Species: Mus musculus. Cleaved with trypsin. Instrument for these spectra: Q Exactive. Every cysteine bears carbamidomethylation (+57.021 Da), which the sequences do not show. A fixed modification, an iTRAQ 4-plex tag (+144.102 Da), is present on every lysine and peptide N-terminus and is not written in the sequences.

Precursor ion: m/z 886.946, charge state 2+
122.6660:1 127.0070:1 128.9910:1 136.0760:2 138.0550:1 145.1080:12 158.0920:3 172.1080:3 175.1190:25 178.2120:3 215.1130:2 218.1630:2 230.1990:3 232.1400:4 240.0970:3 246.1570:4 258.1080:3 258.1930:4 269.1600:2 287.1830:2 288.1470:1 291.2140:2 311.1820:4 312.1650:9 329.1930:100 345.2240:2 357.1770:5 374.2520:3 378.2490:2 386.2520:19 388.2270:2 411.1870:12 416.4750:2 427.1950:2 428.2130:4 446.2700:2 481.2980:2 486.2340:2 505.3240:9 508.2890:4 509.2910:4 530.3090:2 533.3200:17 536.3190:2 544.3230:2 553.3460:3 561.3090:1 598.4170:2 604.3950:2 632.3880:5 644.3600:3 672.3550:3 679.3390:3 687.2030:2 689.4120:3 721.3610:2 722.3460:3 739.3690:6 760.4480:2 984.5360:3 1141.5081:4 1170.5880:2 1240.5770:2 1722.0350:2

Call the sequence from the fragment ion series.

With a charge of 2+, the precursor at m/z 886.946 amounts to 1771.877 Da as a neutral molecule.

y-ion ladder, read starting at the C-terminus, from H2O plus a proton (19.018):
y1 175.1190: +156.1012 = R
y2 232.1400: +57.0210 = G
y3 329.1930: +97.0530 = P
y 739.3690: +410.1760 = residues not identified by this step
y 1141.5081: +402.1391 = residues not identified by this step
y 1240.5770: +99.0689 = V
How far from the last y ion to MH+? 532.31 = residues not identified by this step

Reading the b ions from the N-terminus, with a proton (1.007) as the start:
b1 258.1930: +257.1857 = L/I with the terminal +144.10
b2 386.2520: +128.0590 = Q
b3 533.3200: +147.0680 = F
b4 632.3880: +99.0680 = V
b5 689.4120: +57.0240 = G
b6 760.4480: +71.0360 = A

Between the cleavages of b 760.4480 and y 739.3690, by the precursor mass: 274.08 = a gap, perhaps C(+57.02) + N

Combined: LQFVGA<gap 274.08><gap 410.1760>PGR. These steps give only the mass of each gap. Read L as L or I.

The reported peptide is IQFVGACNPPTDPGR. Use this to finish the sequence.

274.08 = C(cam)N (calculated 274.074)
410.1760 = PPTD (calculated 410.180)
Total: 1771.880 Da calculated, 1771.877 Da from the precursor.

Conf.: 0.99
Labelled peaks: whole tag 145.1080, y1-NH3 158.0920, y1 175.1190, y2-NH3 215.1130, a1 230.1990, y2 232.1400, b1 258.1930, y3-H2O 311.1820, y3-NH3 312.1650, y3 329.1930, b2 386.2520, PPTD internal 411.1870, y4-NH3 427.1950, a3 505.3240, b3 533.3200, a4 604.3950, b4 632.3880, b5 689.4120, y7-H2O 721.3610, y7-NH3 722.3460, y7 739.3690, b6 760.4480, y11 1141.5081, y12 1240.5770